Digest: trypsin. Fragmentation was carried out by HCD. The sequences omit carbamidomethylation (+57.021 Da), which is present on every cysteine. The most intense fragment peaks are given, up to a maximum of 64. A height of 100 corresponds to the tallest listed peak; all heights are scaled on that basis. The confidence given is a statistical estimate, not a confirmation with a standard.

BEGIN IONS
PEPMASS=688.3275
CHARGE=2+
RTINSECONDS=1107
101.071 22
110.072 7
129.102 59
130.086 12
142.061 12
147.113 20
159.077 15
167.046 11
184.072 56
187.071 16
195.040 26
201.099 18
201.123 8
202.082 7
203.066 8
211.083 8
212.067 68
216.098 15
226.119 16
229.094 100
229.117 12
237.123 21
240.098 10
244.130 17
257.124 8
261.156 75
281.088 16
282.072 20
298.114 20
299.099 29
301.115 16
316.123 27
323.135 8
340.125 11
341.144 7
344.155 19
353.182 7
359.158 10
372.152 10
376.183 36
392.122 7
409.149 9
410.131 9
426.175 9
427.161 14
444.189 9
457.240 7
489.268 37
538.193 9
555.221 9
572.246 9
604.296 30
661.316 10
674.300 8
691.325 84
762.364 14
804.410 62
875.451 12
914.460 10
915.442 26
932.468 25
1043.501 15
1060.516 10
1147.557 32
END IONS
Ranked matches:
* NNSQQLSDLDNK - 99%
Mods: none
Calculated mass: 1374.6375 Da
Observed mass: 1374.640 Da
Peak assignments: imm. Q (101.071), y1-H2O (129.102), y1-NH3 (130.086), y1 (147.113), NS-H2O internal (184.072), a2 (201.099), LS internal (201.123), NS internal (202.082), SD internal (203.066), b2-H2O (211.083), b2-NH3 (212.067), SQ internal (216.098), b2 (229.094), DL internal (229.117), y2-NH3 (244.130), QQ internal (257.124), y2 (261.156), b3-H2O (298.114), b3-NH3 (299.099), b3 (316.123), SQQ internal (344.155), y3-NH3 (359.158), y3 (376.183), b4-H2O (426.175), b4-NH3 (427.161), b4 (444.189), SQQL internal (457.240), y4 (489.268), b5-NH3 (555.221), b5 (572.246), y5 (604.296), y6-NH3 (674.300), y6 (691.325), y7 (804.410), y8-H2O (914.460), y8-NH3 (915.442), y8 (932.468), y9-NH3 (1043.501), y10 (1147.557)